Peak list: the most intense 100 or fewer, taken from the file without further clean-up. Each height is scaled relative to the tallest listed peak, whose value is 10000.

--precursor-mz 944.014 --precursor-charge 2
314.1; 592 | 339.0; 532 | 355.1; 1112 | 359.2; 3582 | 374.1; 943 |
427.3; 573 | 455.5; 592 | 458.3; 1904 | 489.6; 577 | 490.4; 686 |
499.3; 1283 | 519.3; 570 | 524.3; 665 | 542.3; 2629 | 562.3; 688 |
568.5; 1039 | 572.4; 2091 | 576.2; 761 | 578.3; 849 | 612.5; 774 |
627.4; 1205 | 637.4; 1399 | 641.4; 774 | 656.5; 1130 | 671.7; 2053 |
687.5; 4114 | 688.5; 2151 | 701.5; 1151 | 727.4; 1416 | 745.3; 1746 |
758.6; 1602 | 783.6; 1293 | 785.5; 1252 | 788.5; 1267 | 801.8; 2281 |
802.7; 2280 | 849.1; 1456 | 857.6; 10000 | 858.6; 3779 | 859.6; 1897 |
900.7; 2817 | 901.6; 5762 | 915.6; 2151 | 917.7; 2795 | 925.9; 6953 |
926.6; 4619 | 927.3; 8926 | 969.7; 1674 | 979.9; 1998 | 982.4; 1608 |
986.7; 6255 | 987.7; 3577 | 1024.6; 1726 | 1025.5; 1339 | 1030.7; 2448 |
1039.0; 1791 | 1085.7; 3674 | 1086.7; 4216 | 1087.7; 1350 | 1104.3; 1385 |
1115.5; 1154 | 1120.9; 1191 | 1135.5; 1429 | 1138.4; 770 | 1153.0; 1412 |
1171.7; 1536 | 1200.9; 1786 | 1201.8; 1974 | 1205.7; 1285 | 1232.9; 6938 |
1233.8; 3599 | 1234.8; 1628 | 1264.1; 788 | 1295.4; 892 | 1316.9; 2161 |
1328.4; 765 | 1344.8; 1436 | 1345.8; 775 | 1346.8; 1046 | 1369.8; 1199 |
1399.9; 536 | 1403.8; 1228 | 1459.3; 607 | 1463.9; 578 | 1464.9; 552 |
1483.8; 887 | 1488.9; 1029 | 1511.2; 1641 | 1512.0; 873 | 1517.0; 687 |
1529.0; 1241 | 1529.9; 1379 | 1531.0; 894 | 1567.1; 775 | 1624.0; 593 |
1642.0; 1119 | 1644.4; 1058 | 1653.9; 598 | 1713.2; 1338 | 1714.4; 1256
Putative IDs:
#1 EALDLLFVEGLDNVIAR [0.99]
PTMs: none
Share of listed intensity explained: 42%
Cleavages seen: 12 of 16
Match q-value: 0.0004
Assignments: 314.1 b3, 359.2 y3, 458.3 y4, 524.3 b5-H2O, 542.3 b5, 572.4 y5, 627.4 a6, 637.4 b6-H2O, 687.5 y6, 688.5 y6 13C, 783.6 y7-NH3, 857.6 y8, 858.6 y8 13C, 901.6 b8, 969.7 y9-NH3, 986.7 y9, 987.7 y9 13C, 1030.7 b9, 1085.7 y10, 1200.9 b11, 1232.9 y11, 1233.8 y11 13C, 1529.0 b14, 1529.9 b14 13C, 1624.0 b15-H2O, 1642.0 b15, 1713.2 b16, 1714.4 b16 13C

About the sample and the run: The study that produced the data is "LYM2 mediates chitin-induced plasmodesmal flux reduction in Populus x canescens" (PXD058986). In terms of species, the sample is from Populus tremula x Populus alba. Conditions of this sample: strain: INRA 717-1B4; material: leaf; extract: chitin bead affinity pull-down, SDS-PAGE gel slice in-gel tryptic digest. The protein sample was treated with trypsin for digestion. Instrument of acquisition: LTQ Orbitrap Velos. The fragment scans are low resolution (about ±0.5 m/z).